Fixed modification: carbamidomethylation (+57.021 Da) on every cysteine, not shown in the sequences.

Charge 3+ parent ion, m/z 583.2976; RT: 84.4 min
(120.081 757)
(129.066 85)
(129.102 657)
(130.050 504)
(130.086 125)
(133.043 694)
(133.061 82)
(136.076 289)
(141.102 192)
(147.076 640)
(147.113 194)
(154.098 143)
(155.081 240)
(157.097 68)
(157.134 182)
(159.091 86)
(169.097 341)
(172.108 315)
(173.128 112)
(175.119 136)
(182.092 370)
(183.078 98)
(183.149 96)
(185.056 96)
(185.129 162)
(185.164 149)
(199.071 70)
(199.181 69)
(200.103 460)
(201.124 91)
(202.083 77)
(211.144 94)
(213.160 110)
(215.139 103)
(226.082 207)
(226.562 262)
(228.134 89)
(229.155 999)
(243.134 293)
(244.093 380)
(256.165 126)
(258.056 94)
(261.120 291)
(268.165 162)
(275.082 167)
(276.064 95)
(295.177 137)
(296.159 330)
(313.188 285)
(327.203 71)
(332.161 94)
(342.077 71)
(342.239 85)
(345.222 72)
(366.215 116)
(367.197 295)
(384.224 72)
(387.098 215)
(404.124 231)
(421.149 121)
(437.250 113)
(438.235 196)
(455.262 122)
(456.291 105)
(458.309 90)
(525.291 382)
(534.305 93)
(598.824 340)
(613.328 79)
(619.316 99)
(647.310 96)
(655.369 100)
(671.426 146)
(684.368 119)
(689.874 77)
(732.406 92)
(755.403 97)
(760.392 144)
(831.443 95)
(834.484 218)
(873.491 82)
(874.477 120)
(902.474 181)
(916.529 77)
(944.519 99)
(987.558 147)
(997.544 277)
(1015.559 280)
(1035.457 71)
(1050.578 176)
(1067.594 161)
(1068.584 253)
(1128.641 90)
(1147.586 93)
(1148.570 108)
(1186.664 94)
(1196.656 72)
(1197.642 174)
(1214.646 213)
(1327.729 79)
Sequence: QAIAALIDRDFICNQ, tentative, 50%; QALAALIDRDFICNQ, tentative, 50%
Neutral mass: 1746.871 Da
Fragment matches (top candidate): 120.081: immonium F | 133.043: immonium C(cam) | 147.076: y1 | 130.050: y1-NH3 | 200.103: b2 | 525.291: b10-H2O++ | 244.093: y2-NH3 | 182.092: b2-H2O | 598.824: b11-H2O++ | 296.159: b3-NH3 | 172.108: a2 | 367.197: b4-NH3 | 261.120: y2 | 313.188: b3 | 404.124: y3-NH3 | 1214.646: b11 | 438.235: b5-NH3 | 157.134: int(AI-CO) | 1050.578: b10-NH3 | 1197.642: b11-NH3 | 275.082: int(CN) | 185.129: int(AI) | 1067.594: b10 | 295.177: b3-H2O | 256.165: int(AIA) | 455.262: b5 | 421.149: y3 | 366.215: b4-H2O | 437.250: b5-H2O | 655.369: b12-H2O++ | 183.078: b2-NH3 | 647.310: y10++ | 1186.664: a11 | 534.305: b10++ | 129.066: y1-H2O | 1327.729: b12 | 384.224: b4 | 1196.656: b11-H2O | 327.203: int(AIAA)

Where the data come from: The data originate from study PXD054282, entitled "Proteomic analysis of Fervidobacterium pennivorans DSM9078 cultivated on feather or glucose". Derived from Fervidobacterium pennivorans DSM 9078. Experimental condition: strain: DSM 9078; genome: CP003260. The protease used was trypsin. Data acquired on Orbitrap Exploris 480.